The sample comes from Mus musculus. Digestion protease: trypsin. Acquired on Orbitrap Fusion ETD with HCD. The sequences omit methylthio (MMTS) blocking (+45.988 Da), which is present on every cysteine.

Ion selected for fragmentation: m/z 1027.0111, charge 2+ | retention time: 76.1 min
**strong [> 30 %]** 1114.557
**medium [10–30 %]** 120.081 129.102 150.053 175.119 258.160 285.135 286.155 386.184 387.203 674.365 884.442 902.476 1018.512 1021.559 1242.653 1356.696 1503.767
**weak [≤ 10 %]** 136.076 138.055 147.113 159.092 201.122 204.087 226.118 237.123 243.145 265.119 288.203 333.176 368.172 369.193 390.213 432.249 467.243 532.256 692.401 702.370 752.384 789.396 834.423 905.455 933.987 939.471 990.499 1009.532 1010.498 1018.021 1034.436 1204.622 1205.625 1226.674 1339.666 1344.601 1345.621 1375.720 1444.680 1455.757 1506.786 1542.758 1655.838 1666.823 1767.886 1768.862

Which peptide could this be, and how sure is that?
WVTYFNKPDIDAWELR
Certainty: very strong
Lower-ranked matches: none found

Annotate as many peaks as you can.
120.081 (imm F), 136.076 (imm Y), 159.092 (imm W), 175.119 (y_1+), 201.122 (int VT), 237.123 (int TY-CO), 243.145 (int NK), 258.160 (a_2+), 265.119 (int TY), 286.155 (b_2+), 288.203 (y_2+), 369.193 (b_3-H2O+), 387.203 (b_3+), 390.213 (int FNK), 532.256 (b_4-H2O+), 674.365 (y_5+), 752.384 (y_12++), 789.396 (y_6+), 884.442 (y_14++), 902.476 (y_7+), 933.987 (y_15++), 939.471 (b_7+), 1018.021 (p-H2O++), 1018.512 (p-NH3++), 1114.557 (y_9+), 1242.653 (y_10+), 1339.666 (y_11-NH3+), 1356.696 (y_11+), 1503.767 (y_12+), 1666.823 (y_13+), 1767.886 (y_14+)